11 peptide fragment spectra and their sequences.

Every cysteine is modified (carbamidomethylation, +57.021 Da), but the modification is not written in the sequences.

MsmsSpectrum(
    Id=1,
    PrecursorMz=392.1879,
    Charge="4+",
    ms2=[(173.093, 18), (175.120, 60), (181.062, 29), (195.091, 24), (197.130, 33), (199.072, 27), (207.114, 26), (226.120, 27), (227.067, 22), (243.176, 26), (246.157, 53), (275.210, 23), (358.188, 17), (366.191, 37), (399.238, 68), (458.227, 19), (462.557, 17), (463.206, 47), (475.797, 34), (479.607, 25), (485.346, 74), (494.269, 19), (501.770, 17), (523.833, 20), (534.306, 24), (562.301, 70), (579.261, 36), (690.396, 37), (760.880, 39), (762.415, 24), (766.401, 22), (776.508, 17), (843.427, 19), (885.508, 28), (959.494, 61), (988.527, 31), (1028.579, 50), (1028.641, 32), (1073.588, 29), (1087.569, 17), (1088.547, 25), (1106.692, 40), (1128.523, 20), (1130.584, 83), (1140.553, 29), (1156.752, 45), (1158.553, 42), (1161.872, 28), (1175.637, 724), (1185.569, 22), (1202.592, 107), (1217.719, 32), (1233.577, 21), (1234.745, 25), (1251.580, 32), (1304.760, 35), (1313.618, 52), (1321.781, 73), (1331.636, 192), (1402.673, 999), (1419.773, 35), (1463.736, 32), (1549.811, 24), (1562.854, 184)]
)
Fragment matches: y1 at 175.120, y2 at 246.157, y10 at 1202.592, y11 at 1331.636, y12 at 1402.673, y10-17 at 1185.569, y11-18 at 1313.618, a2 at 207.114
Proposed sequence: YAEERDRAEAEAR (90%)

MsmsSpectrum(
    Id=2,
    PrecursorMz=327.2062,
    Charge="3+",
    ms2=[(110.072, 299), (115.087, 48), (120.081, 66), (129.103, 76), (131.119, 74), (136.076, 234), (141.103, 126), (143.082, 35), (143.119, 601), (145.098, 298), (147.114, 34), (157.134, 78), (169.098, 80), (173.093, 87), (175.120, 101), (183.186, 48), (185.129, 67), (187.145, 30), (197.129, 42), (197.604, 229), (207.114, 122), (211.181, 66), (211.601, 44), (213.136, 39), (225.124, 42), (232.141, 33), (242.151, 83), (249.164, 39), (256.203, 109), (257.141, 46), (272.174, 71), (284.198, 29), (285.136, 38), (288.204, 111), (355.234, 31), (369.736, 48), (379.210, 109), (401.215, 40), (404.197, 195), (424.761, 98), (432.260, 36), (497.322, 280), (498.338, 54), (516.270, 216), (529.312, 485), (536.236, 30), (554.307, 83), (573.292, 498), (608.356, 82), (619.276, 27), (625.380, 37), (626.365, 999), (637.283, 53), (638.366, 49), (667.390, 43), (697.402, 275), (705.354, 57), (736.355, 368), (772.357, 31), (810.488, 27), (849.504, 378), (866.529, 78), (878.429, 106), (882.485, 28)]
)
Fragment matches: y1 at 175.120, y2 at 272.174, y4 at 497.322, y4^2+ at 249.164, y5 at 625.380, y6^2+ at 369.736, y7 at 866.529, b2 at 242.151, b3 at 355.234, y5-17 at 608.356, y7-17 at 849.504, b2-17 at 225.124
Proposed sequence: LQLQPKPR (99%)

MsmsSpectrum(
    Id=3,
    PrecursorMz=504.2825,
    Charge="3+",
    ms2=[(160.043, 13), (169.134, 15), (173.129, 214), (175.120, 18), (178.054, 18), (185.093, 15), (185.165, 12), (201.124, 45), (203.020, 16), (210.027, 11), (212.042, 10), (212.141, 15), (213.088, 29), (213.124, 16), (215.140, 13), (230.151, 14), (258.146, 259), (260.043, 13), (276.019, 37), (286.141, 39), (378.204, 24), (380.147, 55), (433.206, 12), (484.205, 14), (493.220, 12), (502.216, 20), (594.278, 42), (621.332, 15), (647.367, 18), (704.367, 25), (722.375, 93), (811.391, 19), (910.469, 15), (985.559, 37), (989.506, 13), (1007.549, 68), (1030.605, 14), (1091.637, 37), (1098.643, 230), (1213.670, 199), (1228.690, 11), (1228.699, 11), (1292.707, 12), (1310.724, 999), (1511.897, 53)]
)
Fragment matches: y1 at 175.120, y8 at 985.559, y9 at 1098.643, y10 at 1213.670, y11 at 1310.724, b2 at 201.124, y11-18 at 1292.707, a2 at 173.129, PD-28 internal at 185.093, PD internal at 213.088, DLG internal at 286.141
Proposed sequence: SLPDLGLRQENIR (90%)

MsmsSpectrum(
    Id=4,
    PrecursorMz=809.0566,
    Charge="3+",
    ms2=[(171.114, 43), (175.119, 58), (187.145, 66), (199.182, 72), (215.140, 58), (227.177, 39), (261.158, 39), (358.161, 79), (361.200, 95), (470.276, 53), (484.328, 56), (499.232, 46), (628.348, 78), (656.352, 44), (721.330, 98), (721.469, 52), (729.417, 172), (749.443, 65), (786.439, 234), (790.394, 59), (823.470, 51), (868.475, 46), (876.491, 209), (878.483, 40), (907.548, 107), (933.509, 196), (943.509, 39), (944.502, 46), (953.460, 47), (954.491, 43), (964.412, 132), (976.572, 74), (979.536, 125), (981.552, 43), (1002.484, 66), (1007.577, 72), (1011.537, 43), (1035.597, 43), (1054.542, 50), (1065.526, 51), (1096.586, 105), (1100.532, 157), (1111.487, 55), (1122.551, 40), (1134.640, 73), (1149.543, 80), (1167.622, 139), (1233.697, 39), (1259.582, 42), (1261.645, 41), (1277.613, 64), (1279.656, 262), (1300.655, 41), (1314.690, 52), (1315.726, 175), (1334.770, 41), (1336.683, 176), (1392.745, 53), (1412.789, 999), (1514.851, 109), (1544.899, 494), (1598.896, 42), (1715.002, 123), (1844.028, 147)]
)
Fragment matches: y1 at 175.119, y2 at 361.200, y6 at 721.330, y8 at 964.412, y9 at 1111.487, b8 at 868.475, b9 at 981.552, b10 at 1096.586, b11 at 1167.622, b12 at 1314.690
Proposed sequence: NVTFHGVLLDAFFNESSADWR (90%)

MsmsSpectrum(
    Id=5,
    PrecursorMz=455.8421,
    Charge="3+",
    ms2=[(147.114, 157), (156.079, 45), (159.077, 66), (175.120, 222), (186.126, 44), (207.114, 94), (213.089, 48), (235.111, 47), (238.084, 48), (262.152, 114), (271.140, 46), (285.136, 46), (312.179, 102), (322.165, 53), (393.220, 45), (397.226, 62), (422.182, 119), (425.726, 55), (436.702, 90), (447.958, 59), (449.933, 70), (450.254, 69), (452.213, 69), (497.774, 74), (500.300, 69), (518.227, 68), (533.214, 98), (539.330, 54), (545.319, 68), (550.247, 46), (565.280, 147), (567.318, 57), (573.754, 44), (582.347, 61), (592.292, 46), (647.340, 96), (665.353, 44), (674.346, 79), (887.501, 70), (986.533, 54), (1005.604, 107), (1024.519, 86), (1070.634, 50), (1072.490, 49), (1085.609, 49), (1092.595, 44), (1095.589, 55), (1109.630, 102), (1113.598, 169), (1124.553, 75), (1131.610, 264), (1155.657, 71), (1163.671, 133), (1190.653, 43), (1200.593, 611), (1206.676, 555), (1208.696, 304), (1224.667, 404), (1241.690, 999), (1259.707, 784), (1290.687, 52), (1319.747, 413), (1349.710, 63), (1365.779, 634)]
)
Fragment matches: y1 at 175.120, y2 at 262.152, y3 at 422.182, y4 at 550.247, y4-17 at 533.214, a2 at 235.111
Proposed sequence: FDHDEGDQCSR (90%)

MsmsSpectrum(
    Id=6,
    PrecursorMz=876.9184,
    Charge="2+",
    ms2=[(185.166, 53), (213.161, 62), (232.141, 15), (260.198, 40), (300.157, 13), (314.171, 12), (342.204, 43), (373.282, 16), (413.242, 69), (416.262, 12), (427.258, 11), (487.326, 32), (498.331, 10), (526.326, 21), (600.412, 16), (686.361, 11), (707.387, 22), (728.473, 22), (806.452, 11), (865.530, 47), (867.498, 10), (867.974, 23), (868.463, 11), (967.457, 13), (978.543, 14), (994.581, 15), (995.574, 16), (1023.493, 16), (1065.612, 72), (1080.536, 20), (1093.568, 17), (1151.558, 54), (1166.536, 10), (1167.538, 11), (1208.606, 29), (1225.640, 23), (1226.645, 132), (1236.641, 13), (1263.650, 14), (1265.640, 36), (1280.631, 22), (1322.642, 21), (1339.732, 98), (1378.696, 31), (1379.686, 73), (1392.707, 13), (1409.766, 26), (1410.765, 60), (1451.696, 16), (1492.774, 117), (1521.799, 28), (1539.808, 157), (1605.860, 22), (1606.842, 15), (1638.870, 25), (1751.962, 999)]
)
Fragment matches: y2 at 232.141, y4 at 416.262, y6 at 707.387, y7 at 806.452, y9 at 978.543, y10 at 1093.568, y11 at 1208.606, y12 at 1322.642, y13 at 1451.696
Proposed sequence: LGMENDDTAVQYAIGR (90%)

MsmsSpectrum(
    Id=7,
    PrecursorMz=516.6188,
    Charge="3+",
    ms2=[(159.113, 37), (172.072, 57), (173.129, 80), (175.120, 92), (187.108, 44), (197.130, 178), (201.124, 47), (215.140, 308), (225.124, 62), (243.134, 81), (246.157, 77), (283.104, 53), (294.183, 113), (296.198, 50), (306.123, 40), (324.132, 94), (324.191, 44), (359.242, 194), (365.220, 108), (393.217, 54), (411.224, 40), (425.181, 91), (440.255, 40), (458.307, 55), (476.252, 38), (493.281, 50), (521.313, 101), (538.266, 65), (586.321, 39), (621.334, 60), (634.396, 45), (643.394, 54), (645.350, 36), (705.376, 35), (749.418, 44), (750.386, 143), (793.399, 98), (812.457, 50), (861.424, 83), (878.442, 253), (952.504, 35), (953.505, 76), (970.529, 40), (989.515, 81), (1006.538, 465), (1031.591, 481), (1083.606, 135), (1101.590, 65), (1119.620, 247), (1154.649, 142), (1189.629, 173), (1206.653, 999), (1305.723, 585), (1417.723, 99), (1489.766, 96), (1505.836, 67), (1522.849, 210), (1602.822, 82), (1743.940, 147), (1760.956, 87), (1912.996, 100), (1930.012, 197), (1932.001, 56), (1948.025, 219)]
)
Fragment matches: y2 at 294.183, y3 at 365.220, y4 at 493.281, y5 at 621.334, y6 at 750.386, y7 at 878.442, y8 at 1006.538, y9 at 1119.620, y10 at 1206.653, y11 at 1305.723, b2 at 243.134, y4-17 at 476.252, y8-17 at 989.515, y10-17 at 1189.629, b2-18 at 225.124, b3-18 at 324.191, b4-18 at 411.224, a2 at 215.140, VS-28 internal at 159.113, SL-28 internal at 173.129, VS internal at 187.108, SL internal at 201.124
Proposed sequence: ELVSLKQEQQAFK (99%)

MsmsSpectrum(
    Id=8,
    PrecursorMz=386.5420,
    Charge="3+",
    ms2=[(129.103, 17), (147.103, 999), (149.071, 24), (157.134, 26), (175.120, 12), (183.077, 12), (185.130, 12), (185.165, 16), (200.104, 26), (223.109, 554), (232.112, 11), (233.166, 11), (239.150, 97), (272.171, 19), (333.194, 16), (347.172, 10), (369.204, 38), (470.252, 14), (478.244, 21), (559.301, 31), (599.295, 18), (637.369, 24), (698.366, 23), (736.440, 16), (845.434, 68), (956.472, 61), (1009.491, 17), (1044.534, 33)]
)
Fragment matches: y2 at 333.194, y3 at 470.252, y4 at 599.295, y5 at 698.366, y6 at 845.434, y8 at 1044.534, b2 at 185.130, y1-18 at 129.103, y7-17 at 956.472, y7-18^2+ at 478.244, a2 at 157.134
Proposed sequence: LAQFVEHWK (90%)

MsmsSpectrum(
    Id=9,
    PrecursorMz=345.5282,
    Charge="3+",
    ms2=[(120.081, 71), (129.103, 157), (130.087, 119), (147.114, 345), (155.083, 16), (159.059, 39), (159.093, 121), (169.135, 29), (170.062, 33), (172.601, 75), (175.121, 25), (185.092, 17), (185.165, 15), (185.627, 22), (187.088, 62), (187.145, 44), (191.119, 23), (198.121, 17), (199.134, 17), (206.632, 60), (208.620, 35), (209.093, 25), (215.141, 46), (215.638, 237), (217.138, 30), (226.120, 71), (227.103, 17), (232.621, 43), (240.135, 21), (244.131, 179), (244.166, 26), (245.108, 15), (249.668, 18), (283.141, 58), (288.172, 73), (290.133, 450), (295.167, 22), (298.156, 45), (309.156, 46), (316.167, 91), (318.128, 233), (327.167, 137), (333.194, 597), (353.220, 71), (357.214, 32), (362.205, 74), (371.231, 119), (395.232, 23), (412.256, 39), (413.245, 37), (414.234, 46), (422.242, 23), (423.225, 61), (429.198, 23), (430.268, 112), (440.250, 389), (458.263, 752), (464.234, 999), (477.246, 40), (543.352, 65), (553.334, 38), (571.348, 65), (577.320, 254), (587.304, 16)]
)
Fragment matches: y1 at 147.114, y2 at 333.194, y3 at 464.234, y3^2+ at 232.621, y4 at 577.320, b2 at 244.131, b4 at 458.263, b5 at 571.348, y1-18 at 129.103, y1-17 at 130.087, y2-17 at 316.167, b2-18 at 226.120, b2-17 at 227.103, b3-18 at 327.167, b4-18 at 440.250, b5-18 at 553.334, a4 at 430.268, a5 at 543.352, TI-28 internal at 187.145, TI internal at 215.141, MW-28 internal at 290.133, MW internal at 318.128, imm W at 159.093
Proposed sequence: DKTIIMWK (99%)

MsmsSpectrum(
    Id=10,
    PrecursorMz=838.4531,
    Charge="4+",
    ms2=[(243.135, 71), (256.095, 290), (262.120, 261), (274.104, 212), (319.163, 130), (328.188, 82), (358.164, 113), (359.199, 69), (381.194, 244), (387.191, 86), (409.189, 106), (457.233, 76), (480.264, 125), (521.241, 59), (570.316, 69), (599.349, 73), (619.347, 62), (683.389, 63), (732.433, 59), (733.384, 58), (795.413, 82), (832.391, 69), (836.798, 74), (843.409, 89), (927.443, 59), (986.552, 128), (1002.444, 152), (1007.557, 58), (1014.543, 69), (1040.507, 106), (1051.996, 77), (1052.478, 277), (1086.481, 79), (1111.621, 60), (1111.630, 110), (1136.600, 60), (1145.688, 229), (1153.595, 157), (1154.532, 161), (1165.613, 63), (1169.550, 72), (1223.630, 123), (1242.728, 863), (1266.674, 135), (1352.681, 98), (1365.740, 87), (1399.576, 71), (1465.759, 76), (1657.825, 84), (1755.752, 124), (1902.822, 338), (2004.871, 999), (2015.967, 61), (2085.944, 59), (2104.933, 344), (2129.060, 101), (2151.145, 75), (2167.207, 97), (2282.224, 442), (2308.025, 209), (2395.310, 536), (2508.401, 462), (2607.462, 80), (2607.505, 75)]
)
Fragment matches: y5 at 599.349, y10 at 1145.688, y11 at 1242.728, y19 at 2167.207, y20 at 2282.224, y21 at 2395.310, y22 at 2508.401, y22^3+ at 836.798, y23 at 2607.462, b3 at 274.104, b4 at 387.191, b8 at 843.409, b3-18 at 256.095, DLV internal at 328.188, IED internal at 358.164, EDLV internal at 457.233
Proposed sequence: GSEIEDLVLLDEESRPVNLPPALKHPQELL (90%)

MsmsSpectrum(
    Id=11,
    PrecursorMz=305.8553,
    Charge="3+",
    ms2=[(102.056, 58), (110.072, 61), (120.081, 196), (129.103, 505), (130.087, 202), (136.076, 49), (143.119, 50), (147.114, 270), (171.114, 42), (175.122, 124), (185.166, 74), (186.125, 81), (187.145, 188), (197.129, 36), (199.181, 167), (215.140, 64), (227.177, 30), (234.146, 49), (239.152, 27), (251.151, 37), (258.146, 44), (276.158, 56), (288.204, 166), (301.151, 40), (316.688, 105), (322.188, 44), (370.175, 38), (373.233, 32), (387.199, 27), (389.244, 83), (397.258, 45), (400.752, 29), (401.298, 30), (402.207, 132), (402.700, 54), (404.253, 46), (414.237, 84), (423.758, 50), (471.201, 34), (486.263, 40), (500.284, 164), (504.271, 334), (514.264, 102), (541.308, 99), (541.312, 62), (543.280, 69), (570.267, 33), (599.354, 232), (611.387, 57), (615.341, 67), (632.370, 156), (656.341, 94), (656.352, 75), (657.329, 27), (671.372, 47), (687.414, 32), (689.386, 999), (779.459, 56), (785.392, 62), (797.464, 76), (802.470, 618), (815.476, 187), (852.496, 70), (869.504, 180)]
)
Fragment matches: y1 at 147.114, y2 at 276.158, y3 at 389.244, y4 at 504.271, y5 at 632.370, y5^2+ at 316.688, y6 at 689.386, y7 at 802.470, b2 at 227.177, y1-18 at 129.103, y1-17 at 130.087, y2-18 at 258.146, y4-18 at 486.263, y5-17 at 615.341, y6-18 at 671.372, a2 at 199.181, LG-28 internal at 143.119, LG internal at 171.114, GK internal at 186.125, GKD internal at 301.151, LGKD internal at 414.237, imm E at 102.056
Proposed sequence: ILGKDLEK (99%)

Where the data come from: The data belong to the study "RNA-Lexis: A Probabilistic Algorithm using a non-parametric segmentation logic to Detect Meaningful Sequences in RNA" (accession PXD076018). organism=Homo sapiens. Peptides were produced with trypsin as the protease. The peptides were measured on Orbitrap Exploris 480. Where isotope peaks gave a fragment's charge, it was converted to its singly charged m/z.